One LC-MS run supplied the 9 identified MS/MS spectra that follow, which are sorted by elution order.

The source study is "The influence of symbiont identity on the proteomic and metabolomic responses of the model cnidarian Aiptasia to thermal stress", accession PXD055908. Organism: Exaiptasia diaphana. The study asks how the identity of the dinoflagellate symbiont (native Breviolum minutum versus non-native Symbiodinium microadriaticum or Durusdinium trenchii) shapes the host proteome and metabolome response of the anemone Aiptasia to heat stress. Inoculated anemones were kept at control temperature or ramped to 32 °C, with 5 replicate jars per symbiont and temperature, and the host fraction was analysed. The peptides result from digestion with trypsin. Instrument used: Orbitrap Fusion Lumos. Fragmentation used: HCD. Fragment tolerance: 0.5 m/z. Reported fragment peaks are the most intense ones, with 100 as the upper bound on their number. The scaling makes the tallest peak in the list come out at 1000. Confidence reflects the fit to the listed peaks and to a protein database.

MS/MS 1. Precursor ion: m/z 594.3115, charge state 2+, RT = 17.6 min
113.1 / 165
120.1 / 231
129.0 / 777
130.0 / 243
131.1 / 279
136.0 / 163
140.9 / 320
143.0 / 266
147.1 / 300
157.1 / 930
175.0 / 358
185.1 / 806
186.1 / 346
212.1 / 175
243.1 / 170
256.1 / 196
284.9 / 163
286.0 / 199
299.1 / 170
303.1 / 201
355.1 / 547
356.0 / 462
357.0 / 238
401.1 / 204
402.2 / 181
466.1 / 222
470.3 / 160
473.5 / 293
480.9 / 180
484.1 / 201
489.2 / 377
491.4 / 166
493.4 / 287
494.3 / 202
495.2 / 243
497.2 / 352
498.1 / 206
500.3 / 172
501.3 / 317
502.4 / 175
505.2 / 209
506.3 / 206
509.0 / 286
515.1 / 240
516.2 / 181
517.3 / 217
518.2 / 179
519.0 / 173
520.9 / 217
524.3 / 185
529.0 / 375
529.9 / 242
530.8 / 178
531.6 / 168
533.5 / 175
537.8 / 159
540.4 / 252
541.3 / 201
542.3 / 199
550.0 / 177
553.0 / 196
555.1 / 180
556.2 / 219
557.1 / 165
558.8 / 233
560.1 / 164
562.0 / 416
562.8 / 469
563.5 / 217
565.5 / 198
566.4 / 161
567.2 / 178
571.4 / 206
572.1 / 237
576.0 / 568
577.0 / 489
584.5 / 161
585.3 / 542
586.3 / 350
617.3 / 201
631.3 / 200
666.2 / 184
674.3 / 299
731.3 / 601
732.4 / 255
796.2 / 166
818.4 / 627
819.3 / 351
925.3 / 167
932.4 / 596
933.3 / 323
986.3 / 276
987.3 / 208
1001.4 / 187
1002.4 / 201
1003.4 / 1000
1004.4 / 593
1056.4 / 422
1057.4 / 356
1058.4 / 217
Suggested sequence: AIANSGGQSVQR
Conf.: high, 99%
Monoisotopic mass: 1186.6054 Da; Share of listed intensity explained: 30%; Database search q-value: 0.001; Organism: Exaiptasia diaphana
Ion assignments:
175.0 y1
303.1 y2
402.2 y3
489.2 y4
617.3 y5
674.3 y6
731.3 y7
818.4 y8
932.4 y9
1003.4 y10
558.8 y11(2+)
185.1 b2
256.1 b3
157.1 a2 or y1-H2O
585.3 prec-H2O(2+)
732.4 y7 isotope
819.3 y8 isotope
933.3 y9 isotope
1004.4 y10 isotope

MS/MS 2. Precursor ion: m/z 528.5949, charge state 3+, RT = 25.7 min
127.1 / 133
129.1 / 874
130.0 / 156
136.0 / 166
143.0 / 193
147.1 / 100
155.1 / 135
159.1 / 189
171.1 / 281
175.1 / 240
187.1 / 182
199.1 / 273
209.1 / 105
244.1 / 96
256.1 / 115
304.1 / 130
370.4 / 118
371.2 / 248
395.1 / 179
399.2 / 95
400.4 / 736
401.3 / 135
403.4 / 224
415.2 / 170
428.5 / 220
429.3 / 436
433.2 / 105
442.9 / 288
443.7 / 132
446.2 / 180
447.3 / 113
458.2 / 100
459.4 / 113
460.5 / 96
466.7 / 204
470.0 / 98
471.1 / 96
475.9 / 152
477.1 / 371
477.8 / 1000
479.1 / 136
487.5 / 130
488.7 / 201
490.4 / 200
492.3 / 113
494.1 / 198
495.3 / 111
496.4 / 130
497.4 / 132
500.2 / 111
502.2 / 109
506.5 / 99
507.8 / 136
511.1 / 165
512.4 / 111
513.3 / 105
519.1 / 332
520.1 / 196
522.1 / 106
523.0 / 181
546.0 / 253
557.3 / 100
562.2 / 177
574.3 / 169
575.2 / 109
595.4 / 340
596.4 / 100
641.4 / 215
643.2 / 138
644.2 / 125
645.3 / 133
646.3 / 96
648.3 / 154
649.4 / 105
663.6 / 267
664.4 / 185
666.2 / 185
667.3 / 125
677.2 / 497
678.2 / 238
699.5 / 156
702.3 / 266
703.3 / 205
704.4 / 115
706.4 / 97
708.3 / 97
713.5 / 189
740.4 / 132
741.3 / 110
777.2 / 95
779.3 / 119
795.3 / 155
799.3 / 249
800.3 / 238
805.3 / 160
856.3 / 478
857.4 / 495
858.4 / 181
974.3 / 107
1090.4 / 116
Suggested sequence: DAAHVTALKDEEER
Conf.: high, 99%
Monoisotopic mass: 1582.7587 Da; Share of listed intensity explained: 18%; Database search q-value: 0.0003
Ion assignments:
175.1 y1
304.1 y2
433.2 y3
562.2 y4
677.2 y5
805.3 y6
1090.4 y9
546.0 y9(2+)
699.5 y12(2+)
187.1 b2
395.1 b4
494.1 b5
666.2 b7
779.3 b8
159.1 a2
595.4 y10(2+) or b6
678.2 y5 isotope

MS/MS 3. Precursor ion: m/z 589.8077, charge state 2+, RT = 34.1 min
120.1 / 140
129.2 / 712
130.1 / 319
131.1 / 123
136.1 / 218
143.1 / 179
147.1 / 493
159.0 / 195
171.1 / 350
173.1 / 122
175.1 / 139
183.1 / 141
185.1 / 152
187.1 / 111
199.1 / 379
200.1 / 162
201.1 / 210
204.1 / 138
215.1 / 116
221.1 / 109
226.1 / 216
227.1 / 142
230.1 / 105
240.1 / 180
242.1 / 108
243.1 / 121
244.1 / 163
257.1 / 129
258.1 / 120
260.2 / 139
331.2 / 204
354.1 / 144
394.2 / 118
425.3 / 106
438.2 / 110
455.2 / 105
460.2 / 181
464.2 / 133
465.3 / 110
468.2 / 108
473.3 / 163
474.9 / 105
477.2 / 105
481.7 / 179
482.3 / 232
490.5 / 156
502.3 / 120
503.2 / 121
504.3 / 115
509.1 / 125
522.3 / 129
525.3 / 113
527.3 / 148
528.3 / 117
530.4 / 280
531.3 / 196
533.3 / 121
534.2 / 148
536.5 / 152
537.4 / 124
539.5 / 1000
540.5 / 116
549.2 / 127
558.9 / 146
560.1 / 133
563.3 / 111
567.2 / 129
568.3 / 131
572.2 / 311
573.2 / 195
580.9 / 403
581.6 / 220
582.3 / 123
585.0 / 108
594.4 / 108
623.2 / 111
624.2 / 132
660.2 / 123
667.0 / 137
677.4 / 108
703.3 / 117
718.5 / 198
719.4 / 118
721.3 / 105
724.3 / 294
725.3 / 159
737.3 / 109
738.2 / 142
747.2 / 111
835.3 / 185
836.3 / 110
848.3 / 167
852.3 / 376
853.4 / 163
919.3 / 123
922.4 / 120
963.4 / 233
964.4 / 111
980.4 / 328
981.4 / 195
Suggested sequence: TPQQTYEALK
Conf.: high, 99%
Monoisotopic mass: 1177.5979 Da; Share of listed intensity explained: 32%; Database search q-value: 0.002; Organism: Exaiptasia diaphana
Ion assignments:
147.1 y1
260.2 y2
331.2 y3
460.2 y4
623.2 y5
724.3 y6
852.3 y7
980.4 y8
539.5 y9(2+)
199.1 b2
455.2 b4
848.3 b7
919.3 b8
243.1 y2-NH3
438.2 b4-NH3
171.1 a2
580.9 prec-H2O(2+)
136.1 Y immonium
725.3 y6 isotope
853.4 y7 isotope
981.4 y8 isotope

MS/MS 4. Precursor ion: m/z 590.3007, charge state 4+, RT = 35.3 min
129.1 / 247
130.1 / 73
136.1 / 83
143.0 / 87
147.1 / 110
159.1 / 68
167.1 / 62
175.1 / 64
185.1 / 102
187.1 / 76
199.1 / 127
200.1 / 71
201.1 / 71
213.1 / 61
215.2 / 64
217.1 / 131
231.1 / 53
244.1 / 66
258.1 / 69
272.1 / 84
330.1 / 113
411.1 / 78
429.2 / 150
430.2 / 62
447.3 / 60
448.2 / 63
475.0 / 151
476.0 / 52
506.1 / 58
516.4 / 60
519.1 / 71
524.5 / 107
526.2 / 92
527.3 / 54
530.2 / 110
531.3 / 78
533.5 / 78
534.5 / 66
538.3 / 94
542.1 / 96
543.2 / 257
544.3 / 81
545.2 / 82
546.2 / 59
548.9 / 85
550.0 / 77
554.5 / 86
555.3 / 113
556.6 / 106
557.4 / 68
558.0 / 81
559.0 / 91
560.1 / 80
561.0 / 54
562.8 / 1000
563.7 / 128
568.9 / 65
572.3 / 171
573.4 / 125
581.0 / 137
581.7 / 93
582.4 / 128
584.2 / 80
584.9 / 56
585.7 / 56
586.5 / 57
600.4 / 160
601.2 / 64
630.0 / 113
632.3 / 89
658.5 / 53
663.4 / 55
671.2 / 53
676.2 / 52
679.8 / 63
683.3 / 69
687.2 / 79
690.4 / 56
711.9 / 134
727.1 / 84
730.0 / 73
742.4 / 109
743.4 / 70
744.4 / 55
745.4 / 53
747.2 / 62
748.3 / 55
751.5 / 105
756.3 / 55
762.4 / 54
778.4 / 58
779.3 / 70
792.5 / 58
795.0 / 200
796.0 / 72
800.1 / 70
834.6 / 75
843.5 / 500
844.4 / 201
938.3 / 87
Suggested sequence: ETSELIPSQDGKEGESKPTAVR
Conf.: high, 99%
Monoisotopic mass: 2357.1710 Da; Share of listed intensity explained: 26%; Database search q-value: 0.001
Ion assignments:
175.1 y1
543.2 y5
630.0 y12(2+)
751.5 y14(2+)
795.0 y15(2+)
843.5 y16(2+)
562.8 y16(3+)
231.1 b2
447.3 b4
526.2 y5-NH3
742.4 a7 or y14-H2O(2+)
544.3 y5 isotope

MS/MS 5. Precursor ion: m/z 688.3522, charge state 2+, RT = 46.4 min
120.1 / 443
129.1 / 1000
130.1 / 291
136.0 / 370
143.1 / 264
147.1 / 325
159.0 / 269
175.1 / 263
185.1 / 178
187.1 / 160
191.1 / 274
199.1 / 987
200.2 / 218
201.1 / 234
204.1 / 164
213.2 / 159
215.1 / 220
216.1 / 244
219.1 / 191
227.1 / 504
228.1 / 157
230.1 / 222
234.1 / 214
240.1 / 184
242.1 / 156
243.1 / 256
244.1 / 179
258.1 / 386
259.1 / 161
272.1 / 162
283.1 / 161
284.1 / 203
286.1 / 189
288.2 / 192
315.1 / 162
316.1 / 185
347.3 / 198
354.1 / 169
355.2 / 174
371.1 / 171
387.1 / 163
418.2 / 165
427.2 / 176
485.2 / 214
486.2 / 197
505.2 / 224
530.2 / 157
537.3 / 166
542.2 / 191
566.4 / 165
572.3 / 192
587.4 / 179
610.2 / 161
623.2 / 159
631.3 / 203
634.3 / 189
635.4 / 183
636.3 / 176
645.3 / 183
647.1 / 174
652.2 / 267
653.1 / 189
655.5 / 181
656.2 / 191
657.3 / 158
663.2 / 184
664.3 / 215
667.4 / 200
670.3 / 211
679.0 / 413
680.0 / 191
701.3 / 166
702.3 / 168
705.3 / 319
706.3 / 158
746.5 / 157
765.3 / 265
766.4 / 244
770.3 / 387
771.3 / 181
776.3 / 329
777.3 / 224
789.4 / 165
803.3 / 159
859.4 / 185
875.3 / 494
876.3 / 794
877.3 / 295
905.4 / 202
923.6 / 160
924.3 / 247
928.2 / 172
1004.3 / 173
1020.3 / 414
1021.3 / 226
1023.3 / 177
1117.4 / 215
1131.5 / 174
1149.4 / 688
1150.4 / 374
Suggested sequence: ILEDEAAESAISK
Conf.: high, 99%
Monoisotopic mass: 1374.6878 Da; Share of listed intensity explained: 26%; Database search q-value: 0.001; Organism: Exaiptasia diaphana
Ion assignments:
147.1 y1
234.1 y2
347.3 y3
418.2 y4
505.2 y5
634.3 y6
705.3 y7
776.3 y8
905.4 y9
1020.3 y10
1149.4 y11
227.1 b2
216.1 y2-H2O
1131.5 y11-H2O
199.1 a2
679.0 prec-H2O(2+)
706.3 y7 isotope
1021.3 y10 isotope
1150.4 y11 isotope

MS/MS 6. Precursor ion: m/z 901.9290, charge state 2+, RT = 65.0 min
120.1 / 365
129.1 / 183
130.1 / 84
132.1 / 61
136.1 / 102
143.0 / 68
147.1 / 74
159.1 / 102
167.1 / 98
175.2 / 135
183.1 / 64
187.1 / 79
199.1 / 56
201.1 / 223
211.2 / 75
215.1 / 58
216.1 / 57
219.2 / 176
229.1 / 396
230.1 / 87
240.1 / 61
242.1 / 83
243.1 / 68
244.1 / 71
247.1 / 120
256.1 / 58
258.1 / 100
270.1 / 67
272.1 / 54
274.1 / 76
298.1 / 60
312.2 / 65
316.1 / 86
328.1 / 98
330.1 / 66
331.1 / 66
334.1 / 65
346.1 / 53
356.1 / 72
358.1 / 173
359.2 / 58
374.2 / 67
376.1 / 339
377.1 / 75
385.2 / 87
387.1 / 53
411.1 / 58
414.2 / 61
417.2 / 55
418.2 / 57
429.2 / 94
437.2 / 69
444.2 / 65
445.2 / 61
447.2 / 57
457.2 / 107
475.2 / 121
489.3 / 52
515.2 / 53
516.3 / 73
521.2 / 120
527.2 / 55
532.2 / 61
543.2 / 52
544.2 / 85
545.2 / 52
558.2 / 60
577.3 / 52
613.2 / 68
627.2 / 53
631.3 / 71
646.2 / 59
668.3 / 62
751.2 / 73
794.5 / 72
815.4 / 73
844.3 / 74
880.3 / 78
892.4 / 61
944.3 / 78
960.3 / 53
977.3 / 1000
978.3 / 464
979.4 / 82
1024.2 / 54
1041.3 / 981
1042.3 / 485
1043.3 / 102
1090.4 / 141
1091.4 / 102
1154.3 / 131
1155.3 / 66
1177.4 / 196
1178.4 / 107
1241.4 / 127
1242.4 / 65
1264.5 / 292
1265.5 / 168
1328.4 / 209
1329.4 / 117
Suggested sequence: EVFVSSLPEM[+15.9949]C[+57.0215]AYVR
Conf.: high, 99%
Monoisotopic mass: 1801.8379 Da; Share of listed intensity explained: 42%; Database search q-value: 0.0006; Organism: Exaiptasia diaphana
Ion assignments:
175.2 y1
274.1 y2
437.2 y3
668.3 y5
815.4 y6
944.3 y7
1041.3 y8
521.2 y8(2+)
1154.3 y9
1241.4 y10
1328.4 y11
229.1 b2
376.1 b3
475.2 b4
256.1 y2-H2O
1024.2 y8-NH3
358.1 b3-H2O
457.2 b4-H2O
544.2 b5-H2O
631.3 b6-H2O
201.1 a2
447.2 a4
120.1 F immonium
136.1 Y immonium
359.2 b3-H2O isotope
377.1 b3 isotope
1042.3 y8 isotope
1155.3 y9 isotope
1242.4 y10 isotope
1329.4 y11 isotope

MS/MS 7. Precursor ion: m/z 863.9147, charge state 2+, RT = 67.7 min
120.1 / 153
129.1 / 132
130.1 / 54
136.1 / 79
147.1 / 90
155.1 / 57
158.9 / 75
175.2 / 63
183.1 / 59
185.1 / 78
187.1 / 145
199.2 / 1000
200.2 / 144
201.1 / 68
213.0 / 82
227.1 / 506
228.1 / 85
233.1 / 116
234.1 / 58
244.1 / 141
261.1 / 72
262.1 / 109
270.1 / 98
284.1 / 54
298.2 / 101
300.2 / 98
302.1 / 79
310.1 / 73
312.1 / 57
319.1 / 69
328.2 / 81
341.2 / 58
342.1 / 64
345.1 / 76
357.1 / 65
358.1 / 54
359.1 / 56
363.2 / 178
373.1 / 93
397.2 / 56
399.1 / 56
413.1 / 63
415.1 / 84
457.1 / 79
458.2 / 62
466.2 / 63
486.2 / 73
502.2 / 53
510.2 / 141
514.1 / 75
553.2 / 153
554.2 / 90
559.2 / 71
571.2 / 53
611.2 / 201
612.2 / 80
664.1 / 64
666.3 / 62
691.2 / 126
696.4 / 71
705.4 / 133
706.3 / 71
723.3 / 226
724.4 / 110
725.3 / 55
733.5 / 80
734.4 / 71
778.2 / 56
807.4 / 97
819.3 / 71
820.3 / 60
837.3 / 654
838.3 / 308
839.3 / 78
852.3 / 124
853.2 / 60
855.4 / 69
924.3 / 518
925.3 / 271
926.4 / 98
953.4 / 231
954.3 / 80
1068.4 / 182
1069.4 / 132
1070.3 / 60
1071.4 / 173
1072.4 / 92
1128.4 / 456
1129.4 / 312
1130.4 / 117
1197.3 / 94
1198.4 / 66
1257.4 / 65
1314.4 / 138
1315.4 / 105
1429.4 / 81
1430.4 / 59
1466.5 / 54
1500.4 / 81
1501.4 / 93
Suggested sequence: LIADGEGFSPETFTDK
Conf.: high, 99%
Monoisotopic mass: 1725.8097 Da; Share of listed intensity explained: 56%; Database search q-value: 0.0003; Organism: Exaiptasia diaphana
Ion assignments:
147.1 y1
262.1 y2
363.2 y3
510.2 y4
611.2 y5
837.3 y7
924.3 y8
1071.4 y9
1128.4 y10
1257.4 y11
1314.4 y12
1429.4 y13
1500.4 y14
807.4 y15(2+)
227.1 b2
298.2 b3
413.1 b4
244.1 y2-H2O
345.1 y3-H2O
723.3 y6-NH3
819.3 y7-H2O
199.2 a2
270.1 a3
571.2 a6
120.1 F immonium
612.2 y5 isotope
724.4 y6-NH3 isotope
838.3 y7 isotope
925.3 y8 isotope
1072.4 y9 isotope
1129.4 y10 isotope
1315.4 y12 isotope
1430.4 y13 isotope
1501.4 y14 isotope

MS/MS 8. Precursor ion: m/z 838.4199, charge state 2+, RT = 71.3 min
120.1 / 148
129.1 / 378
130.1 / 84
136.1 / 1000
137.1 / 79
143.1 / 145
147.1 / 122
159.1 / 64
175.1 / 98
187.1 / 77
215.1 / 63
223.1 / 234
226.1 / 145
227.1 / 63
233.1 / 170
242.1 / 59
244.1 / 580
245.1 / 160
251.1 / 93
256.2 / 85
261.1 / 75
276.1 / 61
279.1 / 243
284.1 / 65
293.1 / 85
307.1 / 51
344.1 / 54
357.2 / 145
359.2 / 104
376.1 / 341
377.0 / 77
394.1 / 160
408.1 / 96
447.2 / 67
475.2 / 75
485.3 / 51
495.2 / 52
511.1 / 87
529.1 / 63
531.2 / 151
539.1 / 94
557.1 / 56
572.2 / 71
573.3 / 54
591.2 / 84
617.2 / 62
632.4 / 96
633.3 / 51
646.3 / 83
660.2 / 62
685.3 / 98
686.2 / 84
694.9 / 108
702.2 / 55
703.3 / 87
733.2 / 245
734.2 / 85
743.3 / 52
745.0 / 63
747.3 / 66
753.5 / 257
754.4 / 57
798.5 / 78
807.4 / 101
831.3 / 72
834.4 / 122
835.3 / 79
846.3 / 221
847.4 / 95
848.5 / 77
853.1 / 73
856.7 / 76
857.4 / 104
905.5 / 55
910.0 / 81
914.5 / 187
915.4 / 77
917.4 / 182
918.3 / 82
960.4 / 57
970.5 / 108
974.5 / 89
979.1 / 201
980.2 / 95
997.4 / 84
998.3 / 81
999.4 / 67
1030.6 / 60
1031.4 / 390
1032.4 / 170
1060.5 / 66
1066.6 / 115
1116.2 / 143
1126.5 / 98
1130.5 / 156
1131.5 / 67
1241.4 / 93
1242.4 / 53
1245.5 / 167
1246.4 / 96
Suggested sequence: GLPYDVNALSDGDLAR
Conf.: high, 99%
Monoisotopic mass: 1674.8213 Da; Share of listed intensity explained: 32%; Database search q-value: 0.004
Ion assignments:
175.1 y1
359.2 y3
531.2 y5
646.3 y6
733.2 y7
846.3 y8
917.4 y9
1031.4 y10
1130.5 y11
1245.5 y12
753.5 y14(2+)
529.1 b5-NH3
143.1 a2
617.2 a6
136.1 Y immonium
734.2 y7 isotope
847.4 y8 isotope
918.3 y9 isotope
1032.4 y10 isotope
1131.5 y11 isotope
1246.4 y12 isotope

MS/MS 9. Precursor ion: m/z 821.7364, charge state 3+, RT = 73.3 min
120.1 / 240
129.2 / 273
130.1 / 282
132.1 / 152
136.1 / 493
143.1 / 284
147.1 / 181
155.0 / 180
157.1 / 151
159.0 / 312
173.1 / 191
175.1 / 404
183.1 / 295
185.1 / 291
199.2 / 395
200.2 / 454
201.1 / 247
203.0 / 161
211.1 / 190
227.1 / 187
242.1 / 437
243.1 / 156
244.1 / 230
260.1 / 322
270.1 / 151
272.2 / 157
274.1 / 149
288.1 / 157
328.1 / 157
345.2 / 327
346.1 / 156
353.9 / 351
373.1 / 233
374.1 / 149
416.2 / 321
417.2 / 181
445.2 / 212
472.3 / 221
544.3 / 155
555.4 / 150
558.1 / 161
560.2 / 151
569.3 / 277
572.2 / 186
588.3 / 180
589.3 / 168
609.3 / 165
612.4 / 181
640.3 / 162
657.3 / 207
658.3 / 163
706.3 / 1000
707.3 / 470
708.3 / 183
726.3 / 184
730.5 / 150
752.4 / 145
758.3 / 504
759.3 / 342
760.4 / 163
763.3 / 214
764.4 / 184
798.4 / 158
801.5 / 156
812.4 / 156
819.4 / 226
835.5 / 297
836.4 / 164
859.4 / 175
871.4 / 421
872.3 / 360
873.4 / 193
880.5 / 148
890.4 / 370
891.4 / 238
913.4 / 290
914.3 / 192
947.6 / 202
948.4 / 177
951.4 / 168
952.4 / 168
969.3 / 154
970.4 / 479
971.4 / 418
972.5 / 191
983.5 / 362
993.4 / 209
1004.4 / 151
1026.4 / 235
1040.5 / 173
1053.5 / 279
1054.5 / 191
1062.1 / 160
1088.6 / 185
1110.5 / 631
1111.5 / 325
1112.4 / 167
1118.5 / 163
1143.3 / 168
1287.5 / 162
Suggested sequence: SLSPIAYESEVFM[+15.9949]SEHAPSPLR
Conf.: high, 99%
Monoisotopic mass: 2462.1788 Da; Share of listed intensity explained: 18%; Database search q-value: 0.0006
Ion assignments:
175.1 y1
472.3 y4
640.3 y6
993.4 y9
1287.5 y11
758.3 y13(2+)
983.5 y17(2+)
157.1 y1-H2O
183.1 b2-H2O
173.1 a2
260.1 a3
270.1 b3-H2O or y2-H2O
288.1 b3 or y2
569.3 y5 or b6
1088.6 b20(2+) or y19(2+)
120.1 F immonium
136.1 Y immonium